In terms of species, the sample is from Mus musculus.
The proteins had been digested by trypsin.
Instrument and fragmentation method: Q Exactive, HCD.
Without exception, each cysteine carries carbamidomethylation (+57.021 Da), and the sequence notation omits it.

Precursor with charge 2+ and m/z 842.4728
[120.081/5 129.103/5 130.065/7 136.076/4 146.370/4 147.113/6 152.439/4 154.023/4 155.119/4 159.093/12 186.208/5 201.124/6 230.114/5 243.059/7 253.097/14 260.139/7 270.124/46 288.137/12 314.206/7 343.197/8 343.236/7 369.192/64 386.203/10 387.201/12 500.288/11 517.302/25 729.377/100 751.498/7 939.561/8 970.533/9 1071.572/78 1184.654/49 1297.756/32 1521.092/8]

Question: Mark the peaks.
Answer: {"y1": 147.11, "y4": 517.30, "y6": 729.38, "y8": 970.53, "y9": 1071.57, "y10": 1184.65, "y11": 1297.76, "b2": 288.14, "b3": 387.20, "b4": 500.29, "y1-H2O": 129.10, "y3-H2O": 386.20, "b2-H2O": 270.12, "b3-H2O": 369.19, "a2": 260.14, "int(TV)": 201.12, "int(TQ)": 230.11, "int(TVL)": 314.21, "int(ITQ)": 343.20, "imm. W": 159.09}

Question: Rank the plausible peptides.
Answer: WTVLITQLPDIQEK - 99%